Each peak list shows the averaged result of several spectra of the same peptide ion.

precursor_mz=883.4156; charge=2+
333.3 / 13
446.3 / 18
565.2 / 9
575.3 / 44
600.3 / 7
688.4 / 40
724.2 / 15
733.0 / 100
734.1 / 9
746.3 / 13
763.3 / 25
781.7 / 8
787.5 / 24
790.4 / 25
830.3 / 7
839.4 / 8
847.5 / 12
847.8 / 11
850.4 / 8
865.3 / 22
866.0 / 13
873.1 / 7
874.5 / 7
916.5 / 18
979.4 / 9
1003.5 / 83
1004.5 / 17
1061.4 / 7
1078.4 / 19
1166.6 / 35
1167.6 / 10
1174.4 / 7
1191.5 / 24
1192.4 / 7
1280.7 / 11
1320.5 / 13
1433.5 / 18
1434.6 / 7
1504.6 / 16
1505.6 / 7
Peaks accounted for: 333.3: y3; 446.3: y4; 575.3: y5; 600.3: b6; 688.4: y6; 733.0: y13++; 746.3: b7-NH3; 763.3: b7; 787.5: y7; 790.4: y14++; 847.8: y15++; 850.4: b8; 874.5: prec-H2O++; 916.5: y8; 979.4: b9; 1003.5: y9; 1004.5: y9 isotope; 1061.4: b10-NH3; 1078.4: b10; 1166.6: y10; 1167.6: y10 isotope; 1174.4: b11-NH3; 1191.5: b11; 1192.4: b11 isotope; 1280.7: y11; 1320.5: b12; 1433.5: b13; 1434.6: b13 isotope; 1504.6: b14; 1505.6: b14 isotope
Ranking: {"ADDPSNYSEVIELASR": "99%"}
Modified residues: none
Elemental formula: C74H116N20O30
Theoretical neutral mass: 1764.8166 Da
Matched intensity: 85%
Backbone bonds with an ion: 13 of 15
Taxon: Schizosaccharomyces pombe
Order not shown by the fragments: P4-S5, S15-R16

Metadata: This sample is of Schizosaccharomyces pombe origin. Fragmentation = CID. Fragment masses are of low resolution, good to about 0.5 m/z.